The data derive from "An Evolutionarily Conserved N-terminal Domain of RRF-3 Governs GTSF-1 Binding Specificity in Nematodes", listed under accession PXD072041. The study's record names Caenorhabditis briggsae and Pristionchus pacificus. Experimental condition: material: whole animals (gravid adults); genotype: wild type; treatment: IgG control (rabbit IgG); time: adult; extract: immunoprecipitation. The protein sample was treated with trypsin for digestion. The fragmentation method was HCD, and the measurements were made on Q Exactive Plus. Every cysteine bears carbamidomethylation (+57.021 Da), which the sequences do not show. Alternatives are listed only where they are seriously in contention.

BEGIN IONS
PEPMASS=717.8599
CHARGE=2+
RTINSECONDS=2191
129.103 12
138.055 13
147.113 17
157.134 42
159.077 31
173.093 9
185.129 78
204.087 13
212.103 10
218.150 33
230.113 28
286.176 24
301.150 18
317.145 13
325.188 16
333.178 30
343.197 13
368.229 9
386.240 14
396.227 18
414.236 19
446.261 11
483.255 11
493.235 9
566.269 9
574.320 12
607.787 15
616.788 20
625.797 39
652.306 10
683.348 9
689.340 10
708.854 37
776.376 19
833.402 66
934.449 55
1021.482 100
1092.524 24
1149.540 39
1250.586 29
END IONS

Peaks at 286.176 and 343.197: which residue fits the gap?
Gap 57.021: glycine (G), residue mass 57.021.

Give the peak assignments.
147.113,y(1)+
218.150,y(2)+
333.178,y(3)+
446.261,y(4)+
574.320,y(5)+
776.376,y(7)+
833.402,y(8)+
934.449,y(9)+
1021.482,y(10)+
1092.524,y(11)+
1149.540,y(12)+
1250.586,y(13)+
625.797,y(13)++
185.129,b(2)+
286.176,b(3)+
343.197,b(4)+
414.236,b(5)+
129.103,y(1)-H2O+
566.269,y(12)-H2O++
616.788,y(13)-H2O++
652.306,y(14)-H2O++
325.188,b(4)-H2O+
396.227,b(5)-H2O+
483.255,b(6)-H2O+
157.134,a(2)+
386.240,a(5)+
708.854,precursor-H2O++
159.077,TG internal
173.093,AT internal
212.103,ATG-H2O internal
230.113,ATG internal
301.150,ATGA internal
317.145,TGAS internal

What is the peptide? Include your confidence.
LATGASTGSDQIDAK (near certain)

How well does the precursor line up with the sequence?
Theory gives m/z 717.8572; the error is then +3.8 ppm.

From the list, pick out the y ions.
y1, y2, y3, y4, y5, y7, y8, y9, y10, y11, y12 and y13.

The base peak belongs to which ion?
m/z 1021.482 is assigned as y(10)+, that is, the last 10 residues (STGSDQIDAK), charge 1+.

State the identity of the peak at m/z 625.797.
m/z 625.797 is identified as y(13)++, representing the last 13 residues (TGASTGSDQIDAK), charge 2+.